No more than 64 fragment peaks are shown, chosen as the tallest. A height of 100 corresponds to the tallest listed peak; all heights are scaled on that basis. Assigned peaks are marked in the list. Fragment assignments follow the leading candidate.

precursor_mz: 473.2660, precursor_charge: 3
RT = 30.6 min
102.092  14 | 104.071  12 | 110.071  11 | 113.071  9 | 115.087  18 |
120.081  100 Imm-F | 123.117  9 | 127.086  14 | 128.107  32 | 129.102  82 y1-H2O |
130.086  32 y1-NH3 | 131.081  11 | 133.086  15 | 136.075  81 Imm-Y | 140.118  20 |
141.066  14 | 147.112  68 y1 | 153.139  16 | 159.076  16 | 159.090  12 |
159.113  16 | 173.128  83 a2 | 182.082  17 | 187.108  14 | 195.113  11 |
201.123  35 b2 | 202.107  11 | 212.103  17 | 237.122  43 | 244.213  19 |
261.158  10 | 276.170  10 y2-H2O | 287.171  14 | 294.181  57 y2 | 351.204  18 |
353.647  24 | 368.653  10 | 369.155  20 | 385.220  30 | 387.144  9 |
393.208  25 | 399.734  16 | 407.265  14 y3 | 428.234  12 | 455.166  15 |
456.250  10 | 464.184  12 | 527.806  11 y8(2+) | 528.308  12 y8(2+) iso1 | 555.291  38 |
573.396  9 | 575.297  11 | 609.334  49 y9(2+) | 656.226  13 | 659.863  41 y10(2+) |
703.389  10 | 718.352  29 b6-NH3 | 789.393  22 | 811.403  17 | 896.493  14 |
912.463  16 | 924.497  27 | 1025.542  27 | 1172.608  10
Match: VTYTNRYIIFK, 99%
Modified residues: none
Molecular formula: C68H104N16O17
Monoisotopic mass: 1416.7765 Da
Error: -0.3 ppm
Share of listed intensity explained: 46%
Bond coverage: 6 of 10
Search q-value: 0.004
Protein: Germ cell-less protein-like 1 (GMCL1, Q96IK5)
Precursor neutral mass: 1416.776 Da
Stretches of unproven order: T4-I8

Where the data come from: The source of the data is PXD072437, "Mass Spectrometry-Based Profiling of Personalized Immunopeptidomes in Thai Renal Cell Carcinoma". Sample organism: Homo sapiens. Immunopeptidomes of renal cell carcinoma tumours from 13 patients were profiled to find tumour-specific HLA class I ligands and neoantigens. Patient exome sequencing gave personalised protein databases. Peptides were identified by database search and de novo sequencing, and each tumour's peptides were fractionated and run as a fraction series. Recorded for this sample: material: kidney tumour tissue; clinical group: renal cell carcinoma; extract: HLA class I immunopeptides (W6/32 immunoprecipitation); fraction: 4. Peptides analyzed as is, no protease digest. Instrument: Q Exactive HF.